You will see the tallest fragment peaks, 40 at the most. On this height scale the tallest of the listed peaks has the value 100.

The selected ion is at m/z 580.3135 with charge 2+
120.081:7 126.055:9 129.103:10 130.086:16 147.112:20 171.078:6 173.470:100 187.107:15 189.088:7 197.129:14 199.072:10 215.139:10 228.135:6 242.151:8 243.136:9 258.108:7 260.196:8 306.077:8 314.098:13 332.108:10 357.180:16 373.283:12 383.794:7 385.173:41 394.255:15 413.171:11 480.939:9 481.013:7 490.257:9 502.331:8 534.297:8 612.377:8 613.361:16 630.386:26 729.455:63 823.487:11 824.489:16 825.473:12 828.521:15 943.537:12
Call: ESDVVQELLK, probability 0.99
Modifications: none
Theoretical neutral mass: 1158.6132 Da
Mass error: -0.7 ppm
Bond coverage: 8 of 9
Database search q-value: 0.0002
Source protein: Ubiquitin carboxyl-terminal hydrolase 36 (USP36, Q9P275)
Protein positions: 1022-1031
Taxon: Homo sapiens
Precursor neutral mass: 1158.612 Da
Residues whose order the peaks leave open: E1-S2
Identified fragments:
120.081 7 unknown
126.055 9 unknown
129.103 10 y1-H2O
130.086 16 y1-NH3
147.112 20 y1
171.078 6 unknown
173.470 100 unknown
187.107 15 unknown
189.088 7 a2
197.129 14 unknown
199.072 10 b2-H2O
215.139 10 int. EL-CO
228.135 6 int. VQ
242.151 8 unknown
243.136 9 int. EL
258.108 7 int. QE
260.196 8 y2
306.077 8 unknown
314.098 13 b3-H2O
332.108 10 b3
357.180 16 int. VQE
373.283 12 y3
383.794 7 unknown
385.173 41 unknown
394.255 15 unknown
413.171 11 b4-H2O
480.939 9 unknown
481.013 7 unknown
490.257 9 unknown
502.331 8 y4
534.297 8 unknown
612.377 8 y5-H2O
613.361 16 y5-NH3
630.386 26 y5
729.455 63 y6
823.487 11 unknown
824.489 16 unknown
825.473 12 unknown
828.521 15 y7
943.537 12 y8

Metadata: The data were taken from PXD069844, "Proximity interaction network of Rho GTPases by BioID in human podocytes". This one is from Homo sapiens. BioID proximity labelling in immortalized human podocytes with BirA-tagged RhoA, Rac1 and Cdc42 baits. Baits cover wild-type, nucleotide-free and constitutively active forms to map interactors of each nucleotide state. Digest: trypsin. Acquisition instrument: Orbitrap Fusion.